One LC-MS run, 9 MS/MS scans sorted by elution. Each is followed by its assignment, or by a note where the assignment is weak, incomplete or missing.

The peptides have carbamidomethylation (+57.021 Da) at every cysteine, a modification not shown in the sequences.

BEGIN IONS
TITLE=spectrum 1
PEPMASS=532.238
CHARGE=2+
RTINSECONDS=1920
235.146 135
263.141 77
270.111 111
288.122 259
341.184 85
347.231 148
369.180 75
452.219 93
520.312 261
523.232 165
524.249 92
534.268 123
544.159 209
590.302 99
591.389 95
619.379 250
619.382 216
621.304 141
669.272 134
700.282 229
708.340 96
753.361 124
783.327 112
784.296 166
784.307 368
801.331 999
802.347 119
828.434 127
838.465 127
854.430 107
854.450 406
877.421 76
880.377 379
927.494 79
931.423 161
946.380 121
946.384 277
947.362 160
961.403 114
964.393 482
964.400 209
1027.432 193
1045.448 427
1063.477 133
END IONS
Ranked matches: no confident match

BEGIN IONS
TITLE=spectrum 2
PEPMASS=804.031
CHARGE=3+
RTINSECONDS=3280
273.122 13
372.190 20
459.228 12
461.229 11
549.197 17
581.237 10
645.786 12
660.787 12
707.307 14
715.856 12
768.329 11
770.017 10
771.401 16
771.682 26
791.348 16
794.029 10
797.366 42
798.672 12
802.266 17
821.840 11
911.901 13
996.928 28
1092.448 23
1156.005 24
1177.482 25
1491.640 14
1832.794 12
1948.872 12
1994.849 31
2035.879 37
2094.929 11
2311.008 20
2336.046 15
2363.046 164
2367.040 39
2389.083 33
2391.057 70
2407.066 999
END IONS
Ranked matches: unassigned

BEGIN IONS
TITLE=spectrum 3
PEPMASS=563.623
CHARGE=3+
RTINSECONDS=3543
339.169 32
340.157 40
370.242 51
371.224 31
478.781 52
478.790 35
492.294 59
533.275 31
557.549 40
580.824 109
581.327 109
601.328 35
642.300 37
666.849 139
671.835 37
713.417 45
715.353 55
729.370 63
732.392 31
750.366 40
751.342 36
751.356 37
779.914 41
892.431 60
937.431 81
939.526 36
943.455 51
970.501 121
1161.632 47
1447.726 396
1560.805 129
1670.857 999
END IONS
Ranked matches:
- QLDGDGFSRPLDQLK [0.95]
Matched intensity: 39%
Stretches of unproven order: G4-D5, G6-F7, S8-R9, P10-Q13, L14-K15
Peak identities: 339.169 b3-H2O+ | 340.157 b3-NH3+ | 371.224 y3-NH3+ | 478.781 y8++ | 580.824 y10++ | 581.327 y10++ M+1 | 642.300 b12-H2O++ | 666.849 y12++ | 713.417 y6+ | 715.353 b13++ | 939.526 y8-NH3+ | 1447.726 y13+ | 1560.805 y14+

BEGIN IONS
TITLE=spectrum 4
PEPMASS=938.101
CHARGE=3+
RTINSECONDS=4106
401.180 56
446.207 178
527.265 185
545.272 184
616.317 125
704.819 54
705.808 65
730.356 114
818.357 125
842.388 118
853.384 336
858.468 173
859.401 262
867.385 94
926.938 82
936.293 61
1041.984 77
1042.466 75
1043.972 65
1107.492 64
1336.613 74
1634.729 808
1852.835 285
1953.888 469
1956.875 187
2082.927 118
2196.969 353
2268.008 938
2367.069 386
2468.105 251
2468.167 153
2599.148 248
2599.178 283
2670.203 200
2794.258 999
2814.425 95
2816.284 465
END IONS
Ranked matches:
- AAAMTVANETFAPEGGDMDIRPYDGGR [0.90]
Matched intensity: 62%
Stretches of unproven order: P13-E14, G15-R27
Peak identities: 446.207 b5+ | 527.265 b6-H2O+ | 545.272 b6+ | 616.317 b7+ | 704.819 y13++ | 730.356 b8+ | 853.384 y16++ | 859.401 b9+ | 1634.729 y15+ | 1852.835 y17+ | 1953.888 y18+ | 2082.927 y19+ | 2196.969 y20+ | 2268.008 y21+ | 2367.069 y22+ | 2468.105 y23+ | 2599.148 y24+ | 2670.203 y25+

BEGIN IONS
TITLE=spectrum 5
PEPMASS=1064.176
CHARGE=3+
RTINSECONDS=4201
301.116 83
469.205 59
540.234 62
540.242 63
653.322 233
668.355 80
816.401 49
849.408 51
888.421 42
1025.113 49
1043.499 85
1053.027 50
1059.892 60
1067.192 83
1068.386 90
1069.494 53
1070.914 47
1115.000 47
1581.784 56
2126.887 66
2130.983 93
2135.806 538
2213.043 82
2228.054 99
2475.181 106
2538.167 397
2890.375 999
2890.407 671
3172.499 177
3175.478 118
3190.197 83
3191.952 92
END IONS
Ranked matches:
- GGGEPAAIYFDNSQTGWYLGM(ox)DKDGQLKR [0.60]
Peak identities: 301.116 b4+ | 469.205 b6+ | 540.242 b7+ | 653.322 b8+ | 816.401 b9+ | 2228.054 y19+ | 2538.167 y21+ | 2890.375 y25+

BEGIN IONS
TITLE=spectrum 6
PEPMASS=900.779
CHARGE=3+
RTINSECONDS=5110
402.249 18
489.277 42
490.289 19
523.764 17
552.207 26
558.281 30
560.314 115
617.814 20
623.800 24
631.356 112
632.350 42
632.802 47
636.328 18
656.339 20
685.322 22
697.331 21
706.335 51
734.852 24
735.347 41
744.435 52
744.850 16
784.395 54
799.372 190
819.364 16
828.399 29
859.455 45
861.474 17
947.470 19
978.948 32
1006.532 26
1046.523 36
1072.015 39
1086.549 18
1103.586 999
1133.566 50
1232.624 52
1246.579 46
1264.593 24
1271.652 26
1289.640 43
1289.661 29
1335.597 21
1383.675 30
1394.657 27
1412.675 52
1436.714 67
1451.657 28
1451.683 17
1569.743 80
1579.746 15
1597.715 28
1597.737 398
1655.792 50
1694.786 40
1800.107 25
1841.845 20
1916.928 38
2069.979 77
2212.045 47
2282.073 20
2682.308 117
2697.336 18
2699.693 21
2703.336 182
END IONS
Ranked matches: no reliable match

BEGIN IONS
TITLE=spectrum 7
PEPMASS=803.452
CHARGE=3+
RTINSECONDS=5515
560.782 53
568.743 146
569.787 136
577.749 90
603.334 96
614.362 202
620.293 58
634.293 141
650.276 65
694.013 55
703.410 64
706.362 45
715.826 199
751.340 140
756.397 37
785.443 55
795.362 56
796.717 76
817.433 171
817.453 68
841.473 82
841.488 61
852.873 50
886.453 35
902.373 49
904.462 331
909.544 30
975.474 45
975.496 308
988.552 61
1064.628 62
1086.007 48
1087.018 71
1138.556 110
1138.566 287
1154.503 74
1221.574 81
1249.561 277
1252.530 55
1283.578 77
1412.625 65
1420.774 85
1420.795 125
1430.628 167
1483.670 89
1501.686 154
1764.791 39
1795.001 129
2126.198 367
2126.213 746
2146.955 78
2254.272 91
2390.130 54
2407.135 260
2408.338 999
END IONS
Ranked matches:
- GPQPPDILKPTYIFGGIPLTQR [0.60]
Peak identities: 614.362 y5+ | 841.488 y8+ | 988.552 y9+ | 1420.774 b13+ | 1795.001 b17+ | 2126.198 y19+ | 2254.272 y20+ | 2408.338 precursor+
Likely co-fragmented peptide: YAFTDHFNASLYASDVEDVLK/3 at m/z 802.38, with 603.334 y5+ | 817.433 y7+ | 904.462 y8+ | 975.496 y9+ | 1138.566 y10+ | 1430.628 b12+

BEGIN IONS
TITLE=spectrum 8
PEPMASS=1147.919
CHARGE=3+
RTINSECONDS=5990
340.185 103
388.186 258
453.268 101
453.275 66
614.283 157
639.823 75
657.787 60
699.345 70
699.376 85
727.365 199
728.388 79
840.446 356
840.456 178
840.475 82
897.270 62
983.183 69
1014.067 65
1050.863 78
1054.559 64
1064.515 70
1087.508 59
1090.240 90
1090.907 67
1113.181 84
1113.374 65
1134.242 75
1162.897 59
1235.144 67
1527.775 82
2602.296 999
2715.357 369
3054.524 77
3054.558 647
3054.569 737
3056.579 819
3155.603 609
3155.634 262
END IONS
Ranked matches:
- (ac)-MITPELIPSPFAAQGDKDPIPQTSSTGFANLR [0.60]
Peak identities: 340.185 int PEL | 388.186 b3+ | 453.268 int PELI | 614.283 b5+ | 639.823 y12++ | 699.376 a6+ | 727.365 b6+ | 840.456 b7+ | 1527.775 y29++ | 2602.296 y25+ | 2715.357 y26+ | 3054.558 y29+ | 3155.603 y30+

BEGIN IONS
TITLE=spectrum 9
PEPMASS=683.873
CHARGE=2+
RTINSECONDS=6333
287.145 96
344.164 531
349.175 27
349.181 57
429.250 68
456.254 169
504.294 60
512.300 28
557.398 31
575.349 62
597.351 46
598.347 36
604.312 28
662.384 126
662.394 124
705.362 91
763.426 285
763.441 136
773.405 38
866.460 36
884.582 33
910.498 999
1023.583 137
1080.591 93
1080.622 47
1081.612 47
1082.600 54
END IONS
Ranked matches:
- (ac)-MLGIFTSLLSSR [0.99]
Matched intensity: 74%
Stretches of unproven order: S10-R12
Peak identities: 287.145 b2+ | 344.164 b3+ | 349.181 y3+ | 512.300 y9++ | 575.349 y5+ | 597.351 y11++ | 604.312 b5+ | 662.384 y6+ | 705.362 b6+ | 763.426 y7+ | 910.498 y8+ | 1023.583 y9+ | 1080.591 y10+

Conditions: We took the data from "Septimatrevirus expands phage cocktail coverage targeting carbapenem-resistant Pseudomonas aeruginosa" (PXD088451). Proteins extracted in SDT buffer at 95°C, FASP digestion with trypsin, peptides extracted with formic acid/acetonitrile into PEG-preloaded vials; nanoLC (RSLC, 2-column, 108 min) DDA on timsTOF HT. For digestion, trypsin was used. Acquisition instrument: timsTOF HT.